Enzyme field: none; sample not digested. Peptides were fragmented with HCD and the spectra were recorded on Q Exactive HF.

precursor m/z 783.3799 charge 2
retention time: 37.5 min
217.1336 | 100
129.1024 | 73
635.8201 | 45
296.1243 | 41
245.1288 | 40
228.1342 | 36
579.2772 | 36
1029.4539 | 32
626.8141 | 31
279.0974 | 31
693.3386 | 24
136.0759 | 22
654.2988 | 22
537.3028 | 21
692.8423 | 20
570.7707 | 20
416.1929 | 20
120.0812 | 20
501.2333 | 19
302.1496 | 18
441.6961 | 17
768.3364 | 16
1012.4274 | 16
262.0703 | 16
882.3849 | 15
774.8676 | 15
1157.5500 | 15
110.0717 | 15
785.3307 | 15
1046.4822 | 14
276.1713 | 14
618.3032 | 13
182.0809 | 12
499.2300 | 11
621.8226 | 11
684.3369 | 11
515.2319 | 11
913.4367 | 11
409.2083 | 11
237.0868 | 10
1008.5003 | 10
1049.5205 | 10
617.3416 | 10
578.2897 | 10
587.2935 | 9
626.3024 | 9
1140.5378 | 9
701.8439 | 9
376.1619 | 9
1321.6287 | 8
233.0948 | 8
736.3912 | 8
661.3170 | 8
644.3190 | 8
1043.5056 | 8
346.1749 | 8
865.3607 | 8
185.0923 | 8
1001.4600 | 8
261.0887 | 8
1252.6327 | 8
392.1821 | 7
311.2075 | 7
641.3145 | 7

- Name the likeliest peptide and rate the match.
  PFGNTHNNFKLNY
Confidence in the match: 99%

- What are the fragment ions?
  110.0717 = imm. H, 120.0812 = imm. F, 136.0759 = imm. Y, 182.0809 = y1, 217.1336 = a2, 228.1342 = internal LN, 245.1288 = b2, 276.1713 = internal FK, 279.0974 = y2-NH3, 296.1243 = y2, 302.1496 = b3, 376.1619 = b7-NH3²⁺, 392.1821 = y3-NH3, 409.2083 = y3, 416.1929 = b4, 441.6961 = b8²⁺, 499.2300 = b5-H2O, 515.2319 = b9²⁺, 537.3028 = y4, 570.7707 = b10-NH3²⁺, 579.2772 = b10²⁺, 626.3024 = a6, 626.8141 = b11-H2O²⁺, 635.8201 = b11²⁺, 654.2988 = b6, 661.3170 = y11²⁺, 692.8423 = b12²⁺, 693.3386 = b12²⁺+i, 768.3364 = b7, 774.8676 = precursor-NH3²⁺, 865.3607 = b8-NH3, 882.3849 = b8, 1001.4600 = a9, 1012.4274 = b9-NH3, 1029.4539 = b9, 1049.5205 = y8, 1157.5500 = b10, 1252.6327 = b11-H2O, 1321.6287 = y11

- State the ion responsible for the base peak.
  Peak m/z 217.1336 -> a2: the first 2 residues (PF), charge 1+, minus CO.

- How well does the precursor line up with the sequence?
  The theoretical m/z is 783.3784, which gives an error of +1.9 ppm.

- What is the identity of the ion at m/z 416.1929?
  m/z 416.1929 corresponds to b4, i.e. the first 4 residues (PFGN), charge 1+.